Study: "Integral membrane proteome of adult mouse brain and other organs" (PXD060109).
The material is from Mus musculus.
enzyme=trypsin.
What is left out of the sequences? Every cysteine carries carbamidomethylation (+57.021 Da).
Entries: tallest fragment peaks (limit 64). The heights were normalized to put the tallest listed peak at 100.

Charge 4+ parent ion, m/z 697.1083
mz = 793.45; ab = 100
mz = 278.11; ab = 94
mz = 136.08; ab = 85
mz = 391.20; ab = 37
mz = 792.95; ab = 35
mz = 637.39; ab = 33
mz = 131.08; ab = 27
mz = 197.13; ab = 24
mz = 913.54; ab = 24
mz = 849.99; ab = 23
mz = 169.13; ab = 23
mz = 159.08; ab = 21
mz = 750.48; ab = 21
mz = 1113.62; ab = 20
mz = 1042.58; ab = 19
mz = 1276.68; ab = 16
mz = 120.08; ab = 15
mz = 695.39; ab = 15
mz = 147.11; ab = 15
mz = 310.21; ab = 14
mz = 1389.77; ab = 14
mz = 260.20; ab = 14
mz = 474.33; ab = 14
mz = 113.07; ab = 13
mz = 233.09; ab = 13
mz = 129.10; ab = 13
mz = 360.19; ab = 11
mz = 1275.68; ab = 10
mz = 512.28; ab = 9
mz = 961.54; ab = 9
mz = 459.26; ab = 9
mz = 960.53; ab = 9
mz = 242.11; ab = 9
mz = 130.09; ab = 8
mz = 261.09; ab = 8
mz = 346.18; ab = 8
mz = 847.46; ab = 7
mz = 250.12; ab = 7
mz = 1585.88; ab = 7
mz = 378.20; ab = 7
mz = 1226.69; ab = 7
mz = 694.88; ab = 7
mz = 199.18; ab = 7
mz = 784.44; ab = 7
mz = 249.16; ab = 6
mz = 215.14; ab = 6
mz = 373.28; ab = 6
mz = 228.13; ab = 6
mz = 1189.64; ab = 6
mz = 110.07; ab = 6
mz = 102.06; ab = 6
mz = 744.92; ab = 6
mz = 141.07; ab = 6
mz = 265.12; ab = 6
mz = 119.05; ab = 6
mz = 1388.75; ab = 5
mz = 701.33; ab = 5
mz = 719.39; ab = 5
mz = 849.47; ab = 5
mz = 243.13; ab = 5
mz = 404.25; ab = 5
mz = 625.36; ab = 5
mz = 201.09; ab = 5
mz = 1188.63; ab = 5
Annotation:
102.06,imm(E)
110.07,imm(H)
120.08,imm(F)
129.10,y1-H2O
130.09,y1-NH3
131.08,a2
136.08,imm(Y)
141.07,b2-H2O
147.11,y1
159.08,b2
242.11,b3-H2O
260.20,y2
360.19,internal LYT-H2O
373.28,y3
378.20,internal LYT
474.33,y4
637.39,y5
750.48,y6
913.54,y7
1042.58,y8
1113.62,y9
1226.69,y10
Call: GTTGFEAHIDKCLELAEYLYTIIK
Assignment confidence: 0.90
Lower-ranked matches: none
Mods: only the fixed ones; Chemical formula: C127H197N29O39S; Bond coverage: 11 of 23; Protein match: Glutamate decarboxylase 2 (Gad2, P48320); Species: Mus musculus; Precursor neutral mass: 2784.404 Da